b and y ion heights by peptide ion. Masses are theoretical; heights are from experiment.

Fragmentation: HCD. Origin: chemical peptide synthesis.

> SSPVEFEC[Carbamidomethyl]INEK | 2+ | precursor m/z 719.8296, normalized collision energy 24
147.11 8 y1
175.07 19 b2
272.12 15 b3
276.16 8 y2
371.19 29 b4
390.20 31 y3
500.24 24 b5
503.28 10 y4
534.74 1 y8 2+
584.27 4 y9 2+
632.80 999 y10 2+
647.30 9 b6
663.31 34 y5
676.31 27 y11 2+
776.35 6 b7
792.36 49 y6
936.38 3 b8
939.42 109 y7
1049.46 4 b9
1068.47 135 y8
1163.50 2 b10
1167.54 29 y9
1264.59 38 y10
1292.55 2 b11

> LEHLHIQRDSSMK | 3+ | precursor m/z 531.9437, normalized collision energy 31
147.11 487 y1
243.13 205 b2
278.15 79 y2
362.18 108 y6 2+
380.19 321 b3
426.21 96 y7 2+
452.22 120 y4
482.75 132 y8 2+
493.28 64 b4
551.28 591 y9 2+
571.81 95 b9 2+
607.82 671 y10 2+
615.32 72 b10 2+
630.34 55 b5
658.84 376 b11 2+
676.35 999 y11 2+
723.35 140 y6
724.36 109 b12 2+
740.87 303 y12 2+
851.40 115 y7
964.49 134 y8
1101.55 96 y9

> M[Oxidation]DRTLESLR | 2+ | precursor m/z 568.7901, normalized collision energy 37
175.12 772 y1
263.07 30 b2
288.20 59 y2
309.18 7 y5 2+
375.24 398 y3
381.68 16 b6 2+
419.17 32 b3
425.19 15 b7 2+
437.76 999 y7 2+
495.27 265 y8 2+
504.28 239 y4
520.22 9 b4
617.36 329 y5
633.30 23 b5
718.41 458 y6
762.35 107 b6
849.38 102 b7
962.46 47 b8

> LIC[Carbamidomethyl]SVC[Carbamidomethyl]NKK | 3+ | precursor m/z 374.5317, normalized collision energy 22
147.11 21 y1
227.18 68 b2
275.14 5 y4 2+
275.21 7 y2
324.68 6 y5 2+
368.19 47 y6 2+
387.21 7 b3
389.25 16 y3
448.21 999 y7 2+
474.24 5 b4
488.24 1 b8 2+
504.75 334 y8 2+
549.28 64 y4
648.35 43 y5
735.38 68 y6
895.41 14 y7

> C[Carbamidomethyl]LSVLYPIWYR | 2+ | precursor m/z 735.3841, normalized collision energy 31
175.12 123 y1
274.12 642 b2
338.18 72 y2
361.15 518 b3
460.22 119 b4
524.26 75 y3
573.31 27 b5
637.35 22 y4
734.40 999 y5
736.37 141 b6
897.46 935 y6
1010.55 839 y7
1109.61 279 y8
1196.65 863 y9
1309.73 18 y10

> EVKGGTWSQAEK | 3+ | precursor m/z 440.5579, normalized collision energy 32
147.11 227 y1
229.12 40 b2
276.16 107 y2
281.65 55 y5 2+
347.19 349 y3
374.68 29 y6 2+
423.21 21 b8 2+
471.26 44 b5
475.25 200 y4
546.28 82 y10 2+
562.28 999 y5
572.30 66 b6
595.81 31 y11 2+
748.36 105 y6
758.38 22 b7
963.45 20 y9

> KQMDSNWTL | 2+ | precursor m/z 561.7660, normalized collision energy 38
132.10 894 y1
233.15 999 y2
257.16 210 b2
388.20 303 b3
503.23 385 b4
590.26 245 b5
704.30 762 b6
890.38 211 b7

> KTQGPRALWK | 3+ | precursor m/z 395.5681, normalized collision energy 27
147.11 160 y1
230.15 8 b2
333.19 72 y2
334.70 9 b6 2+
370.21 12 b7 2+
385.74 8 y6 2+
414.25 74 y7 2+
415.23 4 b4
426.76 58 b8 2+
446.28 7 y3
478.28 189 y8 2+
512.28 10 b5
517.31 16 y4
519.80 140 b9 2+
528.80 999 y9 2+
770.47 17 y6
827.49 90 y7
852.51 28 b8

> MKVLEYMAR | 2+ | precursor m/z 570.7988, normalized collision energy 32
175.12 82 y1
246.16 23 y2
260.14 272 b2
359.21 280 b3
377.20 40 y3
472.30 36 b4
505.28 201 y8 2+
540.26 207 y4
601.34 15 b5
669.30 316 y5
782.39 766 y6
881.45 999 y7
1009.55 77 y8

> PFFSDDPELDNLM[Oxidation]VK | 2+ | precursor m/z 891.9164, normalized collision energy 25
147.11 49 y1
245.13 521 b2
246.18 51 y2
392.20 223 b3
393.22 99 y3
479.23 94 b4
506.30 34 y4
537.78 40 y9 2+
594.26 260 b5
620.34 122 y5
696.32 22 y12 2+
709.28 682 b6
735.37 128 y6
769.86 170 y13 2+
843.39 76 y14 2+
848.45 83 y7
935.38 57 b8
977.50 39 y8
1048.46 62 b9
1074.55 999 y9
1163.49 87 b10
1189.58 265 y10
1277.53 27 b11
1304.60 165 y11
1390.62 41 b12
1391.64 330 y12
1537.65 22 b13
1538.70 363 y13
1636.72 26 b14
1685.77 34 y14

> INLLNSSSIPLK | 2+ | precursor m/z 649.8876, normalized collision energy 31
147.11 134 y1
228.13 999 b2
260.20 41 y2
341.22 541 b3
357.25 791 y3
454.30 30 b4
470.33 46 y4
536.32 15 y10 2+
557.37 29 y5
568.35 19 b5
593.35 10 y11 2+
644.40 90 y6
731.43 146 y7
742.41 7 b7
829.44 20 b8
845.47 448 y8
942.53 8 b9
958.56 253 y9
1071.64 158 y10
1185.68 56 y11

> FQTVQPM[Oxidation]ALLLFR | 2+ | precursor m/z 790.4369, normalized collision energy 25
175.12 32 y1
276.13 377 b2
322.19 66 y2
377.18 194 b3
435.27 84 y3
476.25 95 b4
488.79 76 y8 2+
548.36 54 y4
552.82 31 y9 2+
604.31 126 b5
652.87 46 y11 2+
661.44 25 y5
716.90 24 y12 2+
732.48 35 y6
879.51 17 y7
976.56 999 y8
1032.52 17 b9
1104.62 456 y9
1145.60 7 b10
1203.69 169 y10
1258.69 6 b11
1304.74 327 y11

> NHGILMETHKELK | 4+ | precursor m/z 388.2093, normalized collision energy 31
147.11 332 y1
252.11 427 b2
260.20 273 y2
309.13 986 b3
327.70 120 y5 2+
339.18 10 y8 3+
376.87 7 y9 3+
378.22 187 y6 2+
387.87 14 b10 3+
389.24 80 y3
422.21 999 b4
442.75 174 y7 2+
508.27 451 y8 2+
517.33 165 y4
535.30 256 b5
564.81 57 y9 2+
621.35 32 y10 2+
654.39 147 y5
666.34 7 b6
755.44 180 y6
884.48 103 y7
1015.52 9 y8